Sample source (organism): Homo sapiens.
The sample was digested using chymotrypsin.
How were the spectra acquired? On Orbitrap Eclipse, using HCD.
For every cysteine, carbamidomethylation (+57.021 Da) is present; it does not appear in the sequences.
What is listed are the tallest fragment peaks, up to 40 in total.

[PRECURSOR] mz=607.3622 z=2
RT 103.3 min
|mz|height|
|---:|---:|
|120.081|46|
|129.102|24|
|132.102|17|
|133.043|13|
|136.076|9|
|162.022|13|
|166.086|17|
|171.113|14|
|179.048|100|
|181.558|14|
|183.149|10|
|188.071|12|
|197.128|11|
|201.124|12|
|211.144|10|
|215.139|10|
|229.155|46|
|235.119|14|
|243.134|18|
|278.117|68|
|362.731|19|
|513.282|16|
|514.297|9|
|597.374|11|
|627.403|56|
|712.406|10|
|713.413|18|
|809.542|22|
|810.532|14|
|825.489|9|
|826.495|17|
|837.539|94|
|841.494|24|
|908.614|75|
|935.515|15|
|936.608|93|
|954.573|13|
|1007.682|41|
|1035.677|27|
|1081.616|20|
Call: RMIILPLVVC (prob. 99%)
Formula: C55H100N14O12S2 | Precursor error: +1.0 ppm | Matched intensity: 58% | Bond coverage: 5 of 9 | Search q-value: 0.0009 | Termini: one end was not made by the enzyme | Order not fixed by the main ion series: R1-L5
Assigned peaks:
| m/z | ion |
|---|---|
| 179.048 | y1 |
| 837.539 | b7 |
| 936.608 | b8 |
| 908.614 | a8 |
| 278.117 | y2 |
| 627.403 | b5 |
| 1007.682 | a9 |
| 1035.677 | b9 |
| 809.542 | a7 |
| 362.731 | b6²⁺ |
| 133.043 | imm. C(cam) |
| 211.144 | int. LP |
| 183.149 | int. LP-CO |